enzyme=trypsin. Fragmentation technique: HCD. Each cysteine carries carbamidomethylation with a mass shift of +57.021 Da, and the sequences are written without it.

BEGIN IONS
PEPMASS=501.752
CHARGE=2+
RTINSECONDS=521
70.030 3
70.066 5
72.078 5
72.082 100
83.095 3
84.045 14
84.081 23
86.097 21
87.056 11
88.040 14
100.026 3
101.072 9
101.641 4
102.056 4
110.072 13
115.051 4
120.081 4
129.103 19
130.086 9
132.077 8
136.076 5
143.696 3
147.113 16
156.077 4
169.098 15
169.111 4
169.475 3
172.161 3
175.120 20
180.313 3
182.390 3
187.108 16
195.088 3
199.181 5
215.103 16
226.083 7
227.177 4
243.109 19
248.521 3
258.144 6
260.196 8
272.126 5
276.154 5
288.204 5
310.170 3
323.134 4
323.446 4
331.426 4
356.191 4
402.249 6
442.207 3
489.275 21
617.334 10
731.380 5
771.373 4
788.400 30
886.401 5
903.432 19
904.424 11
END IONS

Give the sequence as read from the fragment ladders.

The 2+ precursor ion, m/z 501.752, has neutral mass 1001.489 Da.

Reading the y ions from the C-terminus, with water plus a proton (19.018) as the start:
y1 175.120: +156.102 = R
y2 288.204: +113.084 = L/I
y3 402.249: +114.045 = N
y4 489.275: +87.026 = S
y5 617.334: +128.059 = Q
y6 731.380: +114.046 = N
y7 788.400: +57.020 = G
y8 903.432: +115.032 = D
Mass difference, last y ion to MH+: 99.06 = V

b ions in order from the N-terminus, measured from a proton (1.007):
b2 215.103: +214.096 = possibly D + V
b3 272.126: +57.023 = G

The peptide comes out as VDGNQSNLR, calculated mass 1001.489 Da. These steps cannot tell L from I.

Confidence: 0.99
Peak assignments:
175.120	y1 +R
288.204	y2 +L
402.249	y3 +N
489.275	y4 +S
617.334	y5 +Q
731.380	y6 +N
788.400	y7 +G
903.432	y8 +D
215.103	b2 +VD
272.126	b3 +G
771.373	y7-NH3
886.401	y8-NH3
187.108	a2
243.109	internal NQ
72.082	V immonium
84.045	Q-NH3 immonium
86.097	L/I immonium
87.056	N immonium
88.040	D immonium
101.072	Q immonium